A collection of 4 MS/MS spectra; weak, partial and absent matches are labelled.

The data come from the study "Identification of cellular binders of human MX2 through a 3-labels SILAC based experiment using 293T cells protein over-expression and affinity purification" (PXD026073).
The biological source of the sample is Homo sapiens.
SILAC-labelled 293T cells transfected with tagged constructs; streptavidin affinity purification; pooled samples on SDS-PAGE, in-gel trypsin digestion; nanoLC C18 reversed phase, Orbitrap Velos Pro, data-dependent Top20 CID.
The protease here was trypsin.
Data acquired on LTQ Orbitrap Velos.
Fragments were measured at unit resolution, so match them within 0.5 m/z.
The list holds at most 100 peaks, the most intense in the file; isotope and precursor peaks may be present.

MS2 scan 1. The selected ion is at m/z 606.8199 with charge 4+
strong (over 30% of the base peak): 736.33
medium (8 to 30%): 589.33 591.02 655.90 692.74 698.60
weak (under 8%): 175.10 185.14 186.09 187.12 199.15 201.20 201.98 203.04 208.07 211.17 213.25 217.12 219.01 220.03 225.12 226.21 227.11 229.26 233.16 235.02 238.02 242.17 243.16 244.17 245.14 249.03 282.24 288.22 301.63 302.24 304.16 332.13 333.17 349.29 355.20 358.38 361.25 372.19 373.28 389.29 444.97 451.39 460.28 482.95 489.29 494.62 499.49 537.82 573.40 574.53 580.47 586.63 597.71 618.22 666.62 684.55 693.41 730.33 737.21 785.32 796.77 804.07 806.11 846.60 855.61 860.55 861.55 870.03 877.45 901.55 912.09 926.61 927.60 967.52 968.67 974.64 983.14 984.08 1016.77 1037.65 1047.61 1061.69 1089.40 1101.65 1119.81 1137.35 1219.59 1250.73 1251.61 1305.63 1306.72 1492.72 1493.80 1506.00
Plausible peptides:
* AM(+15.99)LQLLQDKDTYSWLLK(+57.02)ER (confidence 0.45)
* AM(+15.99)LQLLQDKDTYSWLLKE(+57.02)R (confidence 0.20)
Identified fragments for the leading candidate: b2 (219.01); y3 (489.29); b5 (573.40); y13+++ (580.47); b10++ (586.63); y15+++ (655.90); y16-H2O+++ or y16-NH3+++ (692.74); y16+++ (698.60); y17+++ (736.33); y18+++ (785.32); y15++ (983.14)

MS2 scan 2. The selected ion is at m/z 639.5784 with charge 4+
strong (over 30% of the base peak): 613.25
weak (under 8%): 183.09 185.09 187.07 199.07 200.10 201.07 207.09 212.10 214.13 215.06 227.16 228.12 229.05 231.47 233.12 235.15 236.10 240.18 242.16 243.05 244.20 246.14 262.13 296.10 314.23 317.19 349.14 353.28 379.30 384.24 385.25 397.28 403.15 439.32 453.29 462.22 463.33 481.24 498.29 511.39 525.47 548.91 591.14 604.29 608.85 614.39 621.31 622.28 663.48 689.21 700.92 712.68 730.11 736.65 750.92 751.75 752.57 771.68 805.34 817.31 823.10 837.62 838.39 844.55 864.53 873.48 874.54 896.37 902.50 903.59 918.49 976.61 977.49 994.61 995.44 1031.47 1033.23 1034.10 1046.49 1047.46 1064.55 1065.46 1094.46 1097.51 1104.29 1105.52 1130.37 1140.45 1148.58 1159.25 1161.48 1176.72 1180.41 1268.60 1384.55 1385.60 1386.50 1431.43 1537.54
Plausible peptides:
* NPHMTDAQQLAAAILVEK(+57.02)SQLGY (confidence 0.15)
* NPH(+57.02)MTDAQQLAAAILVEKSQLGY (confidence 0.10)
* (+57.02)-NPHMTDAQQLAAAILVEKSQLGY (confidence 0.05)
Identified fragments for the leading candidate: -

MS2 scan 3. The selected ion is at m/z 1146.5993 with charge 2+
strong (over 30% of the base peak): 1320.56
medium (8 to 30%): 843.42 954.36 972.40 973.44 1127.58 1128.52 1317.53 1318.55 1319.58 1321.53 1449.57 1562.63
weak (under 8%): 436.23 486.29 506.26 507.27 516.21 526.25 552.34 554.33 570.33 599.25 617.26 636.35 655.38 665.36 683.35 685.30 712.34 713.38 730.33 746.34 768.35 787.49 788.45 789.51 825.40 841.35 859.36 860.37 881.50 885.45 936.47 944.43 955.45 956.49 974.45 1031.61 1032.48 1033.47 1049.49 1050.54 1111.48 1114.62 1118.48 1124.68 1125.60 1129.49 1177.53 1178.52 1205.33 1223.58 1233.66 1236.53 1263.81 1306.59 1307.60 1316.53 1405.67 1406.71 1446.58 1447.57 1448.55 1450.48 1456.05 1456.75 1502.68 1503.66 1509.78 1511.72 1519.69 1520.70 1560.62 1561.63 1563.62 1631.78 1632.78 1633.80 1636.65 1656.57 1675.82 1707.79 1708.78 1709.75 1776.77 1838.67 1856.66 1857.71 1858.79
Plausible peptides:
* LLC(+57.02)ETLLEPGC(+57.02)QLESLWVK(+4.03) (confidence 0.99)
PTMs: carbamidomethylation on C3, carbamidomethylation on C11 and a SILAC label on K19 | Calculated monoisotopic mass: 2291.1843 Da | Taxon: Homo sapiens
Identified fragments: b5 (617.26); b6-H2O (712.34); b6-H2O isotope (713.38); b6 (730.33); b7-H2O (825.40); b7 (843.42); b8-H2O (954.36); b8-H2O isotope (955.45); b8 (972.40); b8 isotope (973.44); y17++ (1033.47); y11 (1320.56); y11 isotope (1321.53); y12 (1449.57); y12 isotope (1450.48); b13-H2O (1509.78); y13 (1562.63); y13 isotope (1563.62); b14 (1656.57); b16 (1856.66); b16 isotope (1857.71)

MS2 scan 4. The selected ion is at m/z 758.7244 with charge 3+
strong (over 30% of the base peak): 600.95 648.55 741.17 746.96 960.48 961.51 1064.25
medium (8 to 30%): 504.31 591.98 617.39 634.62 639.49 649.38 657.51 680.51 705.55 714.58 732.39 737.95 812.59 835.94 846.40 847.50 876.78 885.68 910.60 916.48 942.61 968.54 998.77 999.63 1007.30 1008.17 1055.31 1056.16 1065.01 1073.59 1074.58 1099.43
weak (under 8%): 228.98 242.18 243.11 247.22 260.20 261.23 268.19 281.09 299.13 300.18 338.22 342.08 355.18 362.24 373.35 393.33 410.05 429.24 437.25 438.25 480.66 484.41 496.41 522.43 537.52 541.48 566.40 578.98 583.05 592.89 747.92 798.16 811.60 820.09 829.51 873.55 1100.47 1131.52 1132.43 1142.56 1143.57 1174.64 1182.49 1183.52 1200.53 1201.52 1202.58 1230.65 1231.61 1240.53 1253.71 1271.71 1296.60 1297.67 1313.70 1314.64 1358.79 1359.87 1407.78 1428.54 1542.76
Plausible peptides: none found